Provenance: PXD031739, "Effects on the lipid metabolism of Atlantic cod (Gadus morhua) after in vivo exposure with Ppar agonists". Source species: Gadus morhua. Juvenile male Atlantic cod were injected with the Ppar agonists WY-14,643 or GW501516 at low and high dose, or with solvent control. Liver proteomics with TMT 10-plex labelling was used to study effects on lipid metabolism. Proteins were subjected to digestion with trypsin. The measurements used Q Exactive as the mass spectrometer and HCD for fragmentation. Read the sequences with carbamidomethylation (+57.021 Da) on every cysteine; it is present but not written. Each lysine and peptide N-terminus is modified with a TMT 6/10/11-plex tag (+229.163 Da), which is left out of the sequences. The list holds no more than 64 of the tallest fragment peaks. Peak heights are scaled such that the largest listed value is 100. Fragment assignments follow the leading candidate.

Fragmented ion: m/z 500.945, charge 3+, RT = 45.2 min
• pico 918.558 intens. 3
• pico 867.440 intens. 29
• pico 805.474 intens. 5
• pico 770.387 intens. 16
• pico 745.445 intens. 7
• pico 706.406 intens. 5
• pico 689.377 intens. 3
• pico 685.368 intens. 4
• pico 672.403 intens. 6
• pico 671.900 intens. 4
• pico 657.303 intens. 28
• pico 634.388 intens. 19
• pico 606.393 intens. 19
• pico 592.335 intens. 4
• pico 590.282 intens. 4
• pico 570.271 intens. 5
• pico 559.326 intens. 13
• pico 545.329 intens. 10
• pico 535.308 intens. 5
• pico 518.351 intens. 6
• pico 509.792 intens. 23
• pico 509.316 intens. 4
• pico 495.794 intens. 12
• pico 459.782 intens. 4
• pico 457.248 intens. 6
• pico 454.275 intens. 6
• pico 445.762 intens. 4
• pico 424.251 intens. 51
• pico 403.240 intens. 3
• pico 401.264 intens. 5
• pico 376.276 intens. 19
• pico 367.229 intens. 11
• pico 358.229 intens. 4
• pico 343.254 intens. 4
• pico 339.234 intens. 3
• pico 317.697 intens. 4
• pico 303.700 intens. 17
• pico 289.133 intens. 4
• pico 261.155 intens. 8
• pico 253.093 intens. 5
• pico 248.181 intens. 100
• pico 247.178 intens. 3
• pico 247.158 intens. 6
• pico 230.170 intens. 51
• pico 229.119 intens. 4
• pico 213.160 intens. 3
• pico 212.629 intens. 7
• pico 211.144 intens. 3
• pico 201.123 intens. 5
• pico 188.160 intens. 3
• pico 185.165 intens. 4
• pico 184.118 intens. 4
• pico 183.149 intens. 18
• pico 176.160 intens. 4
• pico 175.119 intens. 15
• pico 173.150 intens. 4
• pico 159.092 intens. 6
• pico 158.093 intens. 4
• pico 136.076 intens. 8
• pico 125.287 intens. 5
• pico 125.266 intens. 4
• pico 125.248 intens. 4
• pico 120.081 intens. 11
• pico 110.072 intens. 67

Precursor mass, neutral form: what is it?
Mass (neutral) 1499.813 Da, computed as (m/z − 1.00728) × 3.

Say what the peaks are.
imm(H) (110.072), imm(Y) (136.076), y1-NH3 (158.093), y1 (175.119), b1++ (184.118), b2++ (212.629), cleaved tag (230.170), b3++ (261.155), y2-NH3 (289.133), b4++ (317.697), a1 (339.234), b1 (367.229), b2 (424.251), y4 (570.271), a4 (606.393), b4 (634.388), y5 (657.303), y6 (770.387), y7 (867.440)

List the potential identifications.
HGPIPLSTYMR (very strong, 99%)

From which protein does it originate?
60S ribosomal protein L21 (RPL21, A0A8C5D499), residues 22 to 32.

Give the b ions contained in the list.
b1, b2, b3 and b4.